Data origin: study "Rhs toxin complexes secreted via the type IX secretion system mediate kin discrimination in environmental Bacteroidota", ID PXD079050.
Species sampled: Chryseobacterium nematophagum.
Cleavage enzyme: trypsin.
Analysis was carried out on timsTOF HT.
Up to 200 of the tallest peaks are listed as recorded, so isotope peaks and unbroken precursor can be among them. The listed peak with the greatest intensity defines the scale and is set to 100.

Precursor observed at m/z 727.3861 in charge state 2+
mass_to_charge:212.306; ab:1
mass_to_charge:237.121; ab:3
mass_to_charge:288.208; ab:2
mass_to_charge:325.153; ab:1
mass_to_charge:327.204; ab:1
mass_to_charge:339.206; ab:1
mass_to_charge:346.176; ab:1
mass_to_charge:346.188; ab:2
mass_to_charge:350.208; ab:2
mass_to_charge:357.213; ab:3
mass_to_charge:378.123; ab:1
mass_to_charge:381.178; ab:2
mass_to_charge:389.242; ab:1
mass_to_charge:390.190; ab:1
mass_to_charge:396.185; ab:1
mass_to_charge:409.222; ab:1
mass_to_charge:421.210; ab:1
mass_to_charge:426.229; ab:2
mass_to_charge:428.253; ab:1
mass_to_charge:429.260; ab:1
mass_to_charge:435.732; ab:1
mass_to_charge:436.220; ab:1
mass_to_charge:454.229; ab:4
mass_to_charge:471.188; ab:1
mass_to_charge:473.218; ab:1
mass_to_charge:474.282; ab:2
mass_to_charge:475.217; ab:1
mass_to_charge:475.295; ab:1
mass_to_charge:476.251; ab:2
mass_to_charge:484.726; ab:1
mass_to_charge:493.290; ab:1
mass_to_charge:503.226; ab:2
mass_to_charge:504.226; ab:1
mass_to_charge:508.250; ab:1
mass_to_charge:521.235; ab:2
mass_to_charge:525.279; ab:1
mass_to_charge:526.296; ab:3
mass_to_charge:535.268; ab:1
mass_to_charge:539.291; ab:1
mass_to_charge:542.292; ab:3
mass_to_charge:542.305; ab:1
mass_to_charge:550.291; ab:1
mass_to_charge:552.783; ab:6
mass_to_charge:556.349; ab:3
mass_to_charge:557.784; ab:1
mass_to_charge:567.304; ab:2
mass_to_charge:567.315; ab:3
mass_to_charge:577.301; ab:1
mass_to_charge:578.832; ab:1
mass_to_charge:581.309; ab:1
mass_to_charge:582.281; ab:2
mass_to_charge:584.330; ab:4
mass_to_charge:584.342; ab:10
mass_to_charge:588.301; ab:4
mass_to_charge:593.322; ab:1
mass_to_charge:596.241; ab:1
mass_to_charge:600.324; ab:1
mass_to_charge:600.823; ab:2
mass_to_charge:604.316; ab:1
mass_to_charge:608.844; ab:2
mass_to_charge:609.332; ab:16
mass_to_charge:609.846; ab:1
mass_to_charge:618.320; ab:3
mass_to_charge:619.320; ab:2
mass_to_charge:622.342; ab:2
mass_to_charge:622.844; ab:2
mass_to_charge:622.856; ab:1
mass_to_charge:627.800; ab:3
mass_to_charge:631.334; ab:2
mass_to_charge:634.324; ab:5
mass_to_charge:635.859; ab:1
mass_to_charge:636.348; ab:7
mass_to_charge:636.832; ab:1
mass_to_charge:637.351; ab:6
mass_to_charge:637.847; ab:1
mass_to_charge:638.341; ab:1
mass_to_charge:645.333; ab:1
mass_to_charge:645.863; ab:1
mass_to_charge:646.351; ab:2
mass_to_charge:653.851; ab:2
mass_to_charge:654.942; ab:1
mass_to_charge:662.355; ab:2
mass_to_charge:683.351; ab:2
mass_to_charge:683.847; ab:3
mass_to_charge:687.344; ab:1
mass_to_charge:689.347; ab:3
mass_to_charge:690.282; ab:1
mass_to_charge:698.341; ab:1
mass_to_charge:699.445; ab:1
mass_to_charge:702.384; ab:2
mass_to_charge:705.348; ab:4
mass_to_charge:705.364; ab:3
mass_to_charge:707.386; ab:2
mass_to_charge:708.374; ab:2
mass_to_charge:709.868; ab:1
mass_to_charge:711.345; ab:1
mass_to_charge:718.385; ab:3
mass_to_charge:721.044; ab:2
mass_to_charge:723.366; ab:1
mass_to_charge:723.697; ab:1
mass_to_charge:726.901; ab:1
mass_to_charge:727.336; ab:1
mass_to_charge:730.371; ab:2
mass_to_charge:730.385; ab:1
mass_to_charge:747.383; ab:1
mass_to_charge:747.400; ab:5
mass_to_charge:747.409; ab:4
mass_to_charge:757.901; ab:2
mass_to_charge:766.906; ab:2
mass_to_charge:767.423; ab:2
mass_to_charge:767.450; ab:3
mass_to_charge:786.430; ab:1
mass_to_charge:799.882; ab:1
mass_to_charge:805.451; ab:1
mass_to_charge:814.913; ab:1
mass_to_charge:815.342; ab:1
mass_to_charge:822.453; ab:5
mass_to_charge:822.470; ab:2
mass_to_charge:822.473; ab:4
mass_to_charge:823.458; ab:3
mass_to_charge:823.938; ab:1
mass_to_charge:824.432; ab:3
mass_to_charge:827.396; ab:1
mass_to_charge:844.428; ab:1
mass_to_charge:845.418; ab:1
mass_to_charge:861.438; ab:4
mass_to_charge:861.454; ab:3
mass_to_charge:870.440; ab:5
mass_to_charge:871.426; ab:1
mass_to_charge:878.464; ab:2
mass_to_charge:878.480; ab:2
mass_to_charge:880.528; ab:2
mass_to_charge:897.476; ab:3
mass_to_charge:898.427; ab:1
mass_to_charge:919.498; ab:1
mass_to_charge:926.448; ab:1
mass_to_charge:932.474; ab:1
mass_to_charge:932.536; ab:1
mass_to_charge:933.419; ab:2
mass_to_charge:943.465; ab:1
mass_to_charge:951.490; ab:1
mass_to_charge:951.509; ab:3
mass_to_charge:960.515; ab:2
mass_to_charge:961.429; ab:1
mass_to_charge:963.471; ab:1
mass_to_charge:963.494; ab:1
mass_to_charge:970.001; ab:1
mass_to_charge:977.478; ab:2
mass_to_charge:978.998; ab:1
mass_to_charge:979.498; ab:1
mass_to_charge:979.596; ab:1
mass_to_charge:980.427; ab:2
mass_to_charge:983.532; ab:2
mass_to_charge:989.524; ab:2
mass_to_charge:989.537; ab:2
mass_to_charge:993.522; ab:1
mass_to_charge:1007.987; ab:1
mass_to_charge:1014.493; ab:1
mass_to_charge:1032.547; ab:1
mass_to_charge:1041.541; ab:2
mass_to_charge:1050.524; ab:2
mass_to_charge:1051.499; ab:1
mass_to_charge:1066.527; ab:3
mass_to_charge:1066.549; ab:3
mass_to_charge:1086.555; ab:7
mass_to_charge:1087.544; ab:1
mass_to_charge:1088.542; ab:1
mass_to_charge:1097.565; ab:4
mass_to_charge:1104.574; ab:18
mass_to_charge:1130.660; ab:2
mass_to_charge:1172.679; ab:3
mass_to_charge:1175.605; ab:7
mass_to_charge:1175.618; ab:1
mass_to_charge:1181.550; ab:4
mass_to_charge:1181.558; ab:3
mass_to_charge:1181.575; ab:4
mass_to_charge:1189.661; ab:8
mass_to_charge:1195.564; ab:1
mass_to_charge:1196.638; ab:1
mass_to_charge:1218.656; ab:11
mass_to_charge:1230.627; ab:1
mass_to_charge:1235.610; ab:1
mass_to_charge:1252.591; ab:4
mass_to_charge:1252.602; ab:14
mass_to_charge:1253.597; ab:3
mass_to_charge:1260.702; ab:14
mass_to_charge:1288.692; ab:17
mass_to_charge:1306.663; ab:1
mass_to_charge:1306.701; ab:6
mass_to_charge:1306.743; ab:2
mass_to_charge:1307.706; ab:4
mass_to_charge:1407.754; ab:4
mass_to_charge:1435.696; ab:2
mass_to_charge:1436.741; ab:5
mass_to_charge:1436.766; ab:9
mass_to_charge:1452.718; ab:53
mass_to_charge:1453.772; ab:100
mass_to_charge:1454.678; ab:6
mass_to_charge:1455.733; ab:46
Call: KEVNLYNKN(deam)LAF
How sure: almost certain, 98%
Calculated mass: 1452.7613 Da | Precursor error: -2.5 ppm | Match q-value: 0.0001
Identified fragments: 237.12 (y2), 350.21 (y3), 593.32 (y5), 707.39 (y6), 870.44 (y7), 983.53 (y8), 1097.57 (y9), 1196.64 (y10), 357.21 (b3), 584.34 (b5), 747.40 (b6), 861.45 (b7), 989.54 (b8), 1104.57 (b9), 552.78 (b9^2), 609.33 (b10^2), 1288.69 (b11), 339.21 (b3-H2O), 454.23 (b4-NH3), 567.32 (b5-NH3), 730.37 (b6-NH3), 844.43 (b7-NH3), 1086.56 (b9-H2O), 1087.54 (b9-NH3), 600.32 (b10-H2O^2), 600.82 (b10-NH3^2), 636.35 (b11-NH3^2), 556.35 (a5), 1260.70 (a11), 718.39 (precursor-H2O^2), 1453.77 (precursor), 327.20 (int VNL), 428.25 (int KN(deam)LA), 521.24 (int YNKN(deam)), 1088.54 (b9-NH3 13C)